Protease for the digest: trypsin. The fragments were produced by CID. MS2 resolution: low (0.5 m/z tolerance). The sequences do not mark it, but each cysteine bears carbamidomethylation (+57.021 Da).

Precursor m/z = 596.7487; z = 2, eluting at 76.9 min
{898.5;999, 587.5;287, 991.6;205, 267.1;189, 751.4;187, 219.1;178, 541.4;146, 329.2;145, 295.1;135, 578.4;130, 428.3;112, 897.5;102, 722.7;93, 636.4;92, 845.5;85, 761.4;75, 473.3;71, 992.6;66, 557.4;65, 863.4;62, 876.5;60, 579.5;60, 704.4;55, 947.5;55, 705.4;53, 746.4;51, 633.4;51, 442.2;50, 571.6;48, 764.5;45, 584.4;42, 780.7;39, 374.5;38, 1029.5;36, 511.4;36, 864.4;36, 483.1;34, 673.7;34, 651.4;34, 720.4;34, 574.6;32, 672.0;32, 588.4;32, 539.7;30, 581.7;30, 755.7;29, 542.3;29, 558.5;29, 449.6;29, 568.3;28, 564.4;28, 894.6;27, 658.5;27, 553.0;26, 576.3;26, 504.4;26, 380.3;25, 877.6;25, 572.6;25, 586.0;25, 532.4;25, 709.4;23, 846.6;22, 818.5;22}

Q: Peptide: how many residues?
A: Residue count: 9.

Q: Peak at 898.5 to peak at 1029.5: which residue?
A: The two peaks differ by 131.0; this matches methionine (M), residue mass 131.0.

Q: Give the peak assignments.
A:
473.3  y4
636.4  y5
751.4  y6
898.5  y7
1029.5  y8
295.1  b2
442.2  b3
557.4  b4
720.4  b5
267.1  a2
558.5  b4 13C

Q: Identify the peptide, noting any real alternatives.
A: YMFDYSACK[Label:13C(6)15N(2)], 99%

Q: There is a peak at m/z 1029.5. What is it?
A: The peak at m/z 1029.5 is assigned to y8, which represents the last 8 residues (MFDYSACK), charge 1+.

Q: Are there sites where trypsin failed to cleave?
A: There are none.

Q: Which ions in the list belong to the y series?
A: y4, y5, y6, y7 and y8.